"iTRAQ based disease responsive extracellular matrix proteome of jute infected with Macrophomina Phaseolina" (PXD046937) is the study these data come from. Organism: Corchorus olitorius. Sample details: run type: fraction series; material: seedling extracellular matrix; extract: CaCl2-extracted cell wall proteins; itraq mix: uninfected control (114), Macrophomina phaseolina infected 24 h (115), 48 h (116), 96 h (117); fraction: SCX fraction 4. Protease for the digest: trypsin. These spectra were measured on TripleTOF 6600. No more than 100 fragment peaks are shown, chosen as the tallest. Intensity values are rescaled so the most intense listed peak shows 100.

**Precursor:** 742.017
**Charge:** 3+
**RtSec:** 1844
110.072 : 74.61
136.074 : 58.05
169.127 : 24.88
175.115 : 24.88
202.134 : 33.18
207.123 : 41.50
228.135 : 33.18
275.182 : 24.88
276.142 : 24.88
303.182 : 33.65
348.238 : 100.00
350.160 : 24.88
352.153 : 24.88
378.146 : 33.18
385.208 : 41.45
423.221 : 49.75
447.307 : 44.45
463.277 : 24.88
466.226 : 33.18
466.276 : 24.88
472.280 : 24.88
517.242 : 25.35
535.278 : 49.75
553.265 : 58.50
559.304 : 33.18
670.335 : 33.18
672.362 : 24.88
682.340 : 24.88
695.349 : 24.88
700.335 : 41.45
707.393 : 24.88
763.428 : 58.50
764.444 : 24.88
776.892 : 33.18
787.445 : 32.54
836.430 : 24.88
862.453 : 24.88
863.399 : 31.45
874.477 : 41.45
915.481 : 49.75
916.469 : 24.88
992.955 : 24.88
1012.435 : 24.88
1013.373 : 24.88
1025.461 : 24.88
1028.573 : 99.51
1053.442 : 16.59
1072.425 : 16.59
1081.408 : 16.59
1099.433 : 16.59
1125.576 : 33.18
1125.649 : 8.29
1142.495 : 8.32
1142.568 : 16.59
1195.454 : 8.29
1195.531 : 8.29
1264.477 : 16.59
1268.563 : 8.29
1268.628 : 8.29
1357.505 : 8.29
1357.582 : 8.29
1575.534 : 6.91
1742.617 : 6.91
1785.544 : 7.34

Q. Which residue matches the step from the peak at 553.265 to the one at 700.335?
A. Peak-to-peak difference 147.070; matches phenylalanine (F), residue mass 147.068.

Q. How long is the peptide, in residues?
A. Residues: 18.

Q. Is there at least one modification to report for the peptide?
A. Yes, the peptide bears an iTRAQ 4-plex tag on the N-terminus, methylthio (MMTS) blocking on C7 and an iTRAQ 4-plex tag on K18.

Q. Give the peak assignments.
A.
110.07	immonium H
136.07	immonium Y
202.13	b1
275.18	a2
303.18	b2
348.24	y2
352.15	internal TYS
447.31	y3
553.27	b4
682.34	b5-H2O
700.34	b5
763.43	y7
863.40	b6
1081.41	b8-H2O
1099.43	b8
1125.58	y10

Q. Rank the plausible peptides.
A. [+144.1021]-GTYSFYC[+45.9877]SPHQGAGMVGK[+144.1021], 0.99

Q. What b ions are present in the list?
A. b1, b2, b4, b5, b6 and b8.